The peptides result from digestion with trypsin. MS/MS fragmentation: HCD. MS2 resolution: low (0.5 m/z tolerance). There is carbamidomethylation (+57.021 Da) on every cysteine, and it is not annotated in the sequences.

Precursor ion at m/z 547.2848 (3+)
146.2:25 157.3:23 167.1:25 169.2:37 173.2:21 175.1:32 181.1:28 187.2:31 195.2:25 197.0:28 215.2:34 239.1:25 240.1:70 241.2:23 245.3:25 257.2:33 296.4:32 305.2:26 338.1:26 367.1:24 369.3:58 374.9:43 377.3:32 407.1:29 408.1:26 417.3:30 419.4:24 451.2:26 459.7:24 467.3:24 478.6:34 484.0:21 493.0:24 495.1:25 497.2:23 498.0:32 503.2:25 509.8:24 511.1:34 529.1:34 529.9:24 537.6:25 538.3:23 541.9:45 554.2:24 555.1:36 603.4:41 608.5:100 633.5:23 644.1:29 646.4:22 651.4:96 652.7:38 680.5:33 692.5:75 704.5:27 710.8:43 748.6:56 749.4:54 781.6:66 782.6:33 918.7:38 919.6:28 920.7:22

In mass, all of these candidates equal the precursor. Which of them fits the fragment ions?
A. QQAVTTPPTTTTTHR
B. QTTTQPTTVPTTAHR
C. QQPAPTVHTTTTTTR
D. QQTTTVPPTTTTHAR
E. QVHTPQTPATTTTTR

Candidate C, QQPAPTVHTTTTTTR. Per candidate, the matched b and y ions number 3 for A, 3 for B, 11 for C, 5 for D and 4 for E.

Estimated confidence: 99%
Ion assignments:
y11++: 608.5
y13++: 692.5
y7+: 781.6
y8+: 918.7
y7+ iso1: 782.6
y6+: 680.5
b2+: 257.2
y3+: 377.3
y12++: 644.1
y8+ iso1: 919.6
b7-H2O+: 704.5
y1-H2O+: 157.3